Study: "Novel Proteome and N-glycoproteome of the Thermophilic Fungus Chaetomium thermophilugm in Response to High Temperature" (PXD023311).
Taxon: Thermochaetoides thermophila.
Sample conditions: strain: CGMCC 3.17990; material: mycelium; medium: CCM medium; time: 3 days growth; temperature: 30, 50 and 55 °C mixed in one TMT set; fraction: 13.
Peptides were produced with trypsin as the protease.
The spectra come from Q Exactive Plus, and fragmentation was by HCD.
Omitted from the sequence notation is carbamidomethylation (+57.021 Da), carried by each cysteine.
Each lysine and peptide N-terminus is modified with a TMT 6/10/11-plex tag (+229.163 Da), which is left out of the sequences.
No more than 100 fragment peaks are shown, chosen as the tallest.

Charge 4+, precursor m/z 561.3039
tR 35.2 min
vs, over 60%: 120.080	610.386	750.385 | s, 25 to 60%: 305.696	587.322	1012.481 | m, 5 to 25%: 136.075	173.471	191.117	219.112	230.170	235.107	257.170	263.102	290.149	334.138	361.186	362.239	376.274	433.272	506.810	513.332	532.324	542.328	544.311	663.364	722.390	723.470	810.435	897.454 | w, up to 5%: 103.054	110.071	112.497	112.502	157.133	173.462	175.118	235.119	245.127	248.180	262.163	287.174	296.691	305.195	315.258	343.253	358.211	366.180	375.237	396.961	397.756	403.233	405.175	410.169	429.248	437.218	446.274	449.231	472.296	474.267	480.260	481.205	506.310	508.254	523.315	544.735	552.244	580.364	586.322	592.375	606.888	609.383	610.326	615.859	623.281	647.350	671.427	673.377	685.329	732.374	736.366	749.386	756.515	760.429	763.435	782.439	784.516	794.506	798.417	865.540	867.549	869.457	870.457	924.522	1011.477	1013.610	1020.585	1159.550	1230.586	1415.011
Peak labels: y1 +K (376.274); y2 +H (513.332); y2++ (257.170); y3 +P (610.386); y3++ (305.696); y4 +L (723.470); y4++ (362.239); y5 +A (794.506); y5++ (397.756); y6 +A (865.540); y6++ (433.272); y7++ +F (506.810); y8++ +A (542.328); y9++ +F (615.859); y10++ +D (673.377); b1 +I (343.253); b2 +E (472.296); b3 +D (587.322); b4 +Y (750.385); b5 +F (897.454); b6 +D (1012.481); b7 +F (1159.550); b8 +A (1230.586); y3-H2O (592.375); b4-H2O (732.374); a1 (315.258); a4 (722.390); a5 (869.457); internal FA-CO (191.117); internal FA (219.112); internal FD-CO (235.107); internal PH (235.119); internal FD (263.102); internal AFA (290.149); internal DFA (334.138); internal AFAA (361.186); internal FAF (366.180); internal FAAL (403.233); internal FDF (410.169); internal FAFA (437.218); internal FDFA (481.205); imm(H) (110.071); imm(F) (120.080); imm(Y) (136.075); intact tag (230.170)
Top hit: IEDYFDFAFAALPHK (99%)
Mods: only the fixed ones
Theoretical neutral mass: 2241.1876 Da
Matched intensity: 84%
Bond coverage: 14 of 14
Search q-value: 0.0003
Precursor neutral mass: 2241.186 Da
Probable second peptide in the scan: VALTGLTIAEYFR (3+, m/z 561.66): y1 (175.118); b5 (671.427); y5 (685.329); b6 (784.516); y6 (798.417)